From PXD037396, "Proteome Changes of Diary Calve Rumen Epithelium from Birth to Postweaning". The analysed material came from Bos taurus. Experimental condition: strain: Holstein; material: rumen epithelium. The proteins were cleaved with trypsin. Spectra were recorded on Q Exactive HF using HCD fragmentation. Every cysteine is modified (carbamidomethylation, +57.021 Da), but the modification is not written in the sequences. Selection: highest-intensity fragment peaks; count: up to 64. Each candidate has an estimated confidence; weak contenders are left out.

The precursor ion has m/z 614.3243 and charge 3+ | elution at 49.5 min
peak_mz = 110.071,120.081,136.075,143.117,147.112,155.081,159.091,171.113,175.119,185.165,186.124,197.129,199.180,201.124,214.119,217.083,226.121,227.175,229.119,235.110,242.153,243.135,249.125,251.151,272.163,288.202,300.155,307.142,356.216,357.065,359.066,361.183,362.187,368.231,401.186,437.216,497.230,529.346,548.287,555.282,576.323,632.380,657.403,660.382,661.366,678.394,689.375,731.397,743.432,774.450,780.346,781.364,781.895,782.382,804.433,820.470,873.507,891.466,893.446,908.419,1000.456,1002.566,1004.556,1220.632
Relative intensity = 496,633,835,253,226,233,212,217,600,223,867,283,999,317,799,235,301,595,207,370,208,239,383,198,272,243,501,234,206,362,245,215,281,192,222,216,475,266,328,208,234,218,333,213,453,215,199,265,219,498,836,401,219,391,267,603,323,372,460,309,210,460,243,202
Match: NPVPAQDDALYQQLLR
Match confidence: fairly high, 90%
Formula: C81H129N23O26
Error: +1.7 ppm
Matched intensity: 14%
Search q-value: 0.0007
Source protein: Chloride intracellular channel protein 3 (CLIC3, A6QL90)
Protein positions: 119-134
Ions assigned:
- y1, 175.119
- y2, 288.202
- y4, 529.346
- y5, 657.403
- y6, 820.470
- b9, 908.419
- Imm-Y, 136.075
Probable second peptide in the scan: LLEVIILQCK [z=2] - y1 147.112, b2 227.175, y2 307.142, b3 356.216, y4 548.287, y5 661.366, y6 774.450, y8 1002.566